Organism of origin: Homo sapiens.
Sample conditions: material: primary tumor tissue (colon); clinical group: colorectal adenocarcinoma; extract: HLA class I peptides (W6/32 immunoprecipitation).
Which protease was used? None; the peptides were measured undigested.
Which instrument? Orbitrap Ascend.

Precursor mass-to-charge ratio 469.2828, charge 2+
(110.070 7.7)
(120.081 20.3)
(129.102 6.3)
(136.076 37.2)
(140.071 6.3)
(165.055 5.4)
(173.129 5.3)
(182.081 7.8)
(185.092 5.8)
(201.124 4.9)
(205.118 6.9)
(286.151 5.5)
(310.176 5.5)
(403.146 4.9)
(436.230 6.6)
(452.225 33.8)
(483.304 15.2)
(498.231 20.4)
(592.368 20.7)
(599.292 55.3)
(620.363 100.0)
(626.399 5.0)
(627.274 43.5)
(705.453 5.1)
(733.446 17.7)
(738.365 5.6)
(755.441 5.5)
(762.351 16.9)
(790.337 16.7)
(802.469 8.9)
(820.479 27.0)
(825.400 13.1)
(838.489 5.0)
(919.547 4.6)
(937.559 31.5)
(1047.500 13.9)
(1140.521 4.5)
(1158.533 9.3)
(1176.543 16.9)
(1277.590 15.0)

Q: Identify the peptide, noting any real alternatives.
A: NRIVHISV (99%)

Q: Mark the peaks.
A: 205.118 y2 | 483.304 b4 | 620.363 b5 | 733.446 b6 | 820.479 b7 | 802.469 b7-H2O | 592.368 a5 | 705.453 a6 | 937.559 parent | 110.070 imm. H
Likely interfering peptide: ETEREYFNRY (3+), giving 182.081 y1 | 452.225 y3 | 599.292 y4 | 1047.500 y7 | 1176.543 y8 | 1277.590 y9